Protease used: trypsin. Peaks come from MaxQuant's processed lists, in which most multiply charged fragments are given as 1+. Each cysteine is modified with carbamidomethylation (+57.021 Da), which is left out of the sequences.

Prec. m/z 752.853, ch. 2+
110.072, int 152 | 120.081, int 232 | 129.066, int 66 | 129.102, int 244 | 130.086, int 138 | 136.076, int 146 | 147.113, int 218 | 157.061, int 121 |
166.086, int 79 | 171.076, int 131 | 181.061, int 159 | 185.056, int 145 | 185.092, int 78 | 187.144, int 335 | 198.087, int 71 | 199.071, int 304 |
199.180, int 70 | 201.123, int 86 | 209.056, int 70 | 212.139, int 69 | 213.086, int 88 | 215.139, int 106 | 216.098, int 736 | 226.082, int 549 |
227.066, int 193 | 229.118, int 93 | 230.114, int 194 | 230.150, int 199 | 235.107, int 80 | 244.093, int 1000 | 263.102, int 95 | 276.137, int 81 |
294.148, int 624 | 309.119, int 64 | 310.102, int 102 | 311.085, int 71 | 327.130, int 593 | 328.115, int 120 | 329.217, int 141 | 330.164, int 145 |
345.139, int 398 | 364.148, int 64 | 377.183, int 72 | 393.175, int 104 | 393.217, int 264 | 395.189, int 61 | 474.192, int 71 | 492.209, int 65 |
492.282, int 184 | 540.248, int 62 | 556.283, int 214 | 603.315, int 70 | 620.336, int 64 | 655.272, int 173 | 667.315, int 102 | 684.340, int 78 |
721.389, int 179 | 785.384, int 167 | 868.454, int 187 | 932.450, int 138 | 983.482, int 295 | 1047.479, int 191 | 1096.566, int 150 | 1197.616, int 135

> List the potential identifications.
#1 NETLDFTQYVM(+15.99)K 99%

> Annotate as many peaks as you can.
120.08 [imm. F], 129.10 [y1-H2O], 130.09 [y1-NH3], 136.08 [imm. Y], 147.11 [y1], 187.14 [internal TL-CO], 201.12 [internal LD-CO], 215.14 [internal TL], 216.10 [a2], 226.08 [b2-H2O], 227.07 [b2-NH3], 229.12 [internal LD], 230.11 [internal TQ], 230.15 [y2-CH4SO], 235.11 [internal DF-CO], 244.09 [b2], 263.10 [internal DF], 276.14 [y2-H2O], 294.15 [y2], 327.13 [b3-H2O], 328.12 [b3-NH3], 329.22 [y3-CH4SO], 330.16 [internal TLD], 345.14 [b3], 364.15 [internal DFT], 377.18 [internal FTQ], 393.18 [internal TQY], 393.22 [y3], 492.21 [internal DFTQ], 492.28 [y4-CH4SO], 540.25 [internal FTQY], 556.28 [y4], 620.34 [y5-CH4SO], 667.32 [y5-NH3], 684.34 [y5], 721.39 [y6-CH4SO], 785.38 [y6], 868.45 [y7-CH4SO], 932.45 [y7], 983.48 [y8-CH4SO], 1047.48 [y8], 1096.57 [y9-CH4SO], 1197.62 [y10-CH4SO]